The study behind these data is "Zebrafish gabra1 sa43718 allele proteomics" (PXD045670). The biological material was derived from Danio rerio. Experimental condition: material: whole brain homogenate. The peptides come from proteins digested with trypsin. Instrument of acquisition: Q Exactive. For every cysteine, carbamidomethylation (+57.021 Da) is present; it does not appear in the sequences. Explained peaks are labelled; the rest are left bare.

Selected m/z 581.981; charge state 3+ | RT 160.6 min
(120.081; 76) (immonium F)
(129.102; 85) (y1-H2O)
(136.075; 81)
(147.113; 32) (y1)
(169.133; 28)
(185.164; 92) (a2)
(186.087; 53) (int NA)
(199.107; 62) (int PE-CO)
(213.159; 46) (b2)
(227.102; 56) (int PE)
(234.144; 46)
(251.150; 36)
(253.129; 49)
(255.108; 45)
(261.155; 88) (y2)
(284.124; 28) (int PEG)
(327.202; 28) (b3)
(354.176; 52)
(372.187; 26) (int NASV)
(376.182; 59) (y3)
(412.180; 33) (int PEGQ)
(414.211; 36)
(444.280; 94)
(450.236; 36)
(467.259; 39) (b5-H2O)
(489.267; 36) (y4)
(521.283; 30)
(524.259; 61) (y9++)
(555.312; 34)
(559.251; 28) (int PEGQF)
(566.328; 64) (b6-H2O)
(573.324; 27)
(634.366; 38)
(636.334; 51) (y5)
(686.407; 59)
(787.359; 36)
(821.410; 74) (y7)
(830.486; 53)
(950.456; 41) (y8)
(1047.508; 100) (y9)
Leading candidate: VLNASVIPEGQFIDNK
Conf.: 99%
Also possible: none
Modified residues: none
Molecular formula: C78H126N20O25
Calculated mass: 1742.9203 Da
Explained intensity: 62%
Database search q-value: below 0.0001
Precursor neutral mass: 1742.921 Da
Residues whose order the peaks leave open: V1-L2, A4-I7, G10-Q11
Another precursor seems to contribute: IHYLDTTTLIEPISK, charge 3, m/z 581.99; its peaks: y2 234.144, b2 251.150, b3 414.211, y4 444.280, y5 573.324, y6 686.407